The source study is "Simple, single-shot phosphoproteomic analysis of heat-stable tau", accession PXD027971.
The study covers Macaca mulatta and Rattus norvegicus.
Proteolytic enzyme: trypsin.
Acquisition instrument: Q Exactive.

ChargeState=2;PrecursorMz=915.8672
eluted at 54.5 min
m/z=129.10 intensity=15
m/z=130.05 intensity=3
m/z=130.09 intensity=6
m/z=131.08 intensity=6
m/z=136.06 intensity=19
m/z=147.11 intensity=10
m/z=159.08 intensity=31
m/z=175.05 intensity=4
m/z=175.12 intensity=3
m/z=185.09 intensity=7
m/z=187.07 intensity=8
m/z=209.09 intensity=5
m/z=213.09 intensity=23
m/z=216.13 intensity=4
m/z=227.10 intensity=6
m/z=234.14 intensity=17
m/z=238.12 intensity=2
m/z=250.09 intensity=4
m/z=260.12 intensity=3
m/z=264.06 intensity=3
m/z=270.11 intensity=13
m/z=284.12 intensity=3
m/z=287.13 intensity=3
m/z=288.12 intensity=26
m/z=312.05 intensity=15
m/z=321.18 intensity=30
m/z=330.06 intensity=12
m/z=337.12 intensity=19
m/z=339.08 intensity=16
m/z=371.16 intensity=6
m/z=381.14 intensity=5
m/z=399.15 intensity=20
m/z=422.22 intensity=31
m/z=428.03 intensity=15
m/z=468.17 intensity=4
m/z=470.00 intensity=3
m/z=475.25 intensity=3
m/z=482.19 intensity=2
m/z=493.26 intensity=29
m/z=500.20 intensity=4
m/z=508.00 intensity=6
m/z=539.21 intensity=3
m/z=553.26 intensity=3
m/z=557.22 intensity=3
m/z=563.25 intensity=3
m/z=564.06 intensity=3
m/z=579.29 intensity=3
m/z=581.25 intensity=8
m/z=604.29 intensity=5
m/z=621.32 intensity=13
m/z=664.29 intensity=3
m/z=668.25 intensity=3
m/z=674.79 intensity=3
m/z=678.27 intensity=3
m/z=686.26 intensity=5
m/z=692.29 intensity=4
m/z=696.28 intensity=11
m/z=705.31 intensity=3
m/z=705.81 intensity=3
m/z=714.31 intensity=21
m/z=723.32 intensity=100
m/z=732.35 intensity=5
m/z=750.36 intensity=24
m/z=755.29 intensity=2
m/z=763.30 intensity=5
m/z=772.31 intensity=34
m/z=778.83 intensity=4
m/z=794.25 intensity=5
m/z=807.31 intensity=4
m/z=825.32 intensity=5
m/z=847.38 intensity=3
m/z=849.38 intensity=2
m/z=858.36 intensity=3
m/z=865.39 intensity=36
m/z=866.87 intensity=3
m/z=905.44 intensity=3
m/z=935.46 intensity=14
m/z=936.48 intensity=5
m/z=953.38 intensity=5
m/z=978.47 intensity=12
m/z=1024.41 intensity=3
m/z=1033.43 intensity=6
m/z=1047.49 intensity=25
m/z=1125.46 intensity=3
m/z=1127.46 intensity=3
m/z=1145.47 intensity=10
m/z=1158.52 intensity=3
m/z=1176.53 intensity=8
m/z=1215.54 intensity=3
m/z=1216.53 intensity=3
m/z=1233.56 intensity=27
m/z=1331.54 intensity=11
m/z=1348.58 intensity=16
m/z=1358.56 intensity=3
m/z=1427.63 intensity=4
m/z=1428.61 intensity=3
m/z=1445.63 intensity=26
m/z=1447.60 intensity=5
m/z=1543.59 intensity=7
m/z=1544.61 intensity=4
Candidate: TGEPDGES(+79.97)LDEQATSSK
Probability: 0.99
Molecular formula: C69H112N19O37P
Matched intensity: 69%
Bond coverage: 14 of 16
Species: Rattus norvegicus
Measured neutral mass: 1829.720 Da
Residues the ladder does not order: T1-G2, P4-D5
Explained peaks: 129.10 is y1-18 | 130.09 is y1-17 | 131.08 is a2 | 147.11 is y1 | 159.08 is b2 | 185.09 is int(PD-28) | 187.07 is int(GE) | 209.09 is int(EP-18) | 213.09 is int(PD) | 216.13 is y2-18 | 227.10 is int(EP) | 234.14 is y2 | 260.12 is a3 | 270.11 is b3-18 | 284.12 is int(GEP) | 288.12 is b3 | 321.18 is y3 | 399.15 is int(GEPD) | 422.22 is y4 | 475.25 is y5-18 | 482.19 is b5-18 | 493.26 is y5 | 500.20 is b5 | 539.21 is b6-18 | 557.22 is b6 | 604.29 is y6-17 | 621.32 is y6 | 668.25 is b7-18 | 674.79 is y13-98^2 | 686.26 is b7 | 723.32 is y14-98^2 | 732.35 is y7-18 | 750.36 is y7 | 755.29 is b8-98 | 763.30 is y14-18^2 | 772.31 is y14^2 | 847.38 is y8-18 | 865.39 is y8 | 866.87 is precursor-98^2 | 978.47 is y9 | 1047.49 is y10-98 | 1127.46 is y10-18 | 1145.47 is y10 | 1176.53 is y11-98 | 1233.56 is y12-98 | 1331.54 is y12 | 1348.58 is y13-98 | 1445.63 is y14-98